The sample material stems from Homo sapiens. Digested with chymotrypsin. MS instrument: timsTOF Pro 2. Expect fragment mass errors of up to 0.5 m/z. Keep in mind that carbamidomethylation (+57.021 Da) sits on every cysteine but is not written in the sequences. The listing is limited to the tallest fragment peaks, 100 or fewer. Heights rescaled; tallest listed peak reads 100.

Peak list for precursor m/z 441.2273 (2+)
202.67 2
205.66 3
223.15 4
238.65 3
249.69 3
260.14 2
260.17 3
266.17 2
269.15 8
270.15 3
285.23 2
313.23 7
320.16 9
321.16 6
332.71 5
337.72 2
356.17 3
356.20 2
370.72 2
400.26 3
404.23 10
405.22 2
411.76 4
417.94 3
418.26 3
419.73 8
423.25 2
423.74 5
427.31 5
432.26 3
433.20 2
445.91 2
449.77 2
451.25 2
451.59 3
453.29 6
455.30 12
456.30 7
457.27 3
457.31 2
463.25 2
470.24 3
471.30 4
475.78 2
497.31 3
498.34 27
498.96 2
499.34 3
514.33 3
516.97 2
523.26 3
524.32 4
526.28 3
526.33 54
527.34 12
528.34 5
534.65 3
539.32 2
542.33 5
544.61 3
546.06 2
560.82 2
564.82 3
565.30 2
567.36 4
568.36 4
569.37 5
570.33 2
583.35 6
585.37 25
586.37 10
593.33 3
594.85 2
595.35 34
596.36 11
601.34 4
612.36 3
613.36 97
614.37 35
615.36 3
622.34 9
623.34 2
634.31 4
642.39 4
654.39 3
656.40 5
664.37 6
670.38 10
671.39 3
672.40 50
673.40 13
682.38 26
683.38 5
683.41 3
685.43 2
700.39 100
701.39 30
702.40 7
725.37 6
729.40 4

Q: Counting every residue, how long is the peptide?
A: It contains 9 residues.

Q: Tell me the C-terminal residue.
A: Y, that is, tyrosine.

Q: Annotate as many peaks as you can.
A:
m/z 269.15: y2
m/z 356.17: y3
m/z 498.34: y5
m/z 725.37: y7
m/z 313.23: b3
m/z 455.30: b5
m/z 526.33: b6
m/z 613.36: b7
m/z 700.39: b8
m/z 595.35: b7-18
m/z 682.38: b8-18
m/z 285.23: a3
m/z 585.37: a7
m/z 527.34: b6 13C
m/z 614.37: b7 13C
m/z 701.39: b8 13C

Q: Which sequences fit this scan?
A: GVRAAASSY - very strong